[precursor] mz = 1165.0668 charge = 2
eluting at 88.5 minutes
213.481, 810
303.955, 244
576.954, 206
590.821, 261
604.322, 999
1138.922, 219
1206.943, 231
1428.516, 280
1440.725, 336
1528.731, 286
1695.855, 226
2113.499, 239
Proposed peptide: YLQDNPASGEK(ac)FAYVPFGAGR
P(correct): 0.60
Lower-ranked matches: something else (0.40)
Precursor neutral mass: 2328.119 Da
Peak labels: y6 = 604.322; y13 = 1440.725; y16 = 1695.855

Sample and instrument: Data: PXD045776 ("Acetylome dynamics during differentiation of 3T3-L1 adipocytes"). Sample from Mus musculus. The sample: strain: 3T3-L1; material: differentiating adipocyte cells; extract: acetyl-lysine peptide immunoaffinity enrichment. Proteolytic enzyme: trypsin. Tandem mass spectra were obtained on Q Exactive HF.